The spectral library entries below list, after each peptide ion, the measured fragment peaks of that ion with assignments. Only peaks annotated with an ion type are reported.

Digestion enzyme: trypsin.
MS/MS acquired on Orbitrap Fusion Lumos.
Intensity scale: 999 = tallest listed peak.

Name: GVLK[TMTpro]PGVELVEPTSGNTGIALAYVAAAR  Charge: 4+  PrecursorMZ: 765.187
175.118 Th / 322 "y1"
254.149 Th / 164 "internal-PGV"
270.180 Th / 107 "b3"
305.214 Th / 270 "whole tag"
325.687 Th / 93 "y6^2"
351.745 Th / 140 "b4^2"
383.192 Th / 247 "internal-PGVE"
388.229 Th / 162 "y4"
478.316 Th / 216 "b7^2"
487.296 Th / 325 "y5"
496.275 Th / 216 "internal-PGVEL"
542.834 Th / 189 "b8^2"
595.342 Th / 120 "internal-PGVELV"
599.378 Th / 261 "b9^2"
650.362 Th / 677 "y6"
702.481 Th / 779 "b4"
713.433 Th / 265 "b11^2"
721.397 Th / 999 "y7"
834.480 Th / 565 "y8"
905.518 Th / 790 "y9"
1012.047 Th / 114 "b18-NH3^2"
1075.624 Th / 219 "y11"
Match probability: 99%